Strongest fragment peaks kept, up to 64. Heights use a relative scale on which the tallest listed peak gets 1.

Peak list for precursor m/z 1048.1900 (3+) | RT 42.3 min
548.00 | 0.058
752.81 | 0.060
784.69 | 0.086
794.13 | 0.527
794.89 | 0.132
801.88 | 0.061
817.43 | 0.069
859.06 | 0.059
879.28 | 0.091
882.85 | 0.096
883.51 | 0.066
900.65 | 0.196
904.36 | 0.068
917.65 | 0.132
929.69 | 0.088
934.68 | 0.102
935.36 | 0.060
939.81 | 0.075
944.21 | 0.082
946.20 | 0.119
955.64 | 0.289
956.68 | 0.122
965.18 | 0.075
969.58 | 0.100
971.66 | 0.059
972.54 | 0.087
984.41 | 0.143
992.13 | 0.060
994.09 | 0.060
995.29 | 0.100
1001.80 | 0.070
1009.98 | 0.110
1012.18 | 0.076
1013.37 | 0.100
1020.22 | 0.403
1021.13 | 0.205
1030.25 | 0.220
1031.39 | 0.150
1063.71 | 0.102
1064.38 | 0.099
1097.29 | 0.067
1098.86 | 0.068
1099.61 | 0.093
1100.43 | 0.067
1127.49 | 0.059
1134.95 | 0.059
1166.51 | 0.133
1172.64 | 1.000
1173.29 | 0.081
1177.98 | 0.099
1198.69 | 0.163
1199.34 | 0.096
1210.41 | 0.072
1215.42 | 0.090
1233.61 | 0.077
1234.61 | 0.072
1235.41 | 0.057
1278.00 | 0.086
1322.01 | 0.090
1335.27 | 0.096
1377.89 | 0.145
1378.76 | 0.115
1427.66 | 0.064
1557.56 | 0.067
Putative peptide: DSSVLSSAQAASEPLLPEGSGPSSSQTATKPR [90%]
Modified residues: none
Molecular formula: C130H216N38O52
Precursor mass error: +1.8 ppm
Explained intensity: 27%
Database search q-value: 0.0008
Organism: Mus musculus
Neutral mass: 3141.548 Da
Explained peaks: y16²⁺ = 794.13, y19²⁺ = 955.64, y31³⁺ = 1009.98, y20²⁺ = 1020.22, y21²⁺ = 1063.71, y24²⁺ or y12-H2O = 1198.69, b13-H2O = 1215.42, b13 = 1233.61, b13 13C = 1234.61, y26²⁺ = 1278.00, b28²⁺ = 1322.01, y28²⁺ = 1377.89

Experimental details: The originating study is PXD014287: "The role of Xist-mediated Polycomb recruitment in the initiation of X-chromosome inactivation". Species: Mus musculus. The study asks how Xist RNA repeat regions recruit Polycomb complexes during the start of X-chromosome loss of activity, using Xist-inducible mutants in male mouse embryonic stem cells. ChIRP-MS captured the proteins bound to full-length Xist and to Xist lacking the B and C repeats after doxycycline induction at day 3 of differentiation, with uninduced full-length cells as the negative control. Only one run, the ΔB+C induced sample, is deposited here. Conditions of this sample: strain: male embryonic stem cells, Xist-TetOP; material: differentiating embryonic stem cells; treatment: doxycycline (Xist induction); dose: 1.5 µg/ml; time: day 3 of differentiation; medium: LIF withdrawal differentiation medium (DMEM, 10% FBS); extract: Xist ChIRP pull-down, SDS-PAGE separated. Cleaved with trypsin. The experiment used LTQ Orbitrap Velos as its mass spectrometer. Fragment tolerance: 0.5 m/z.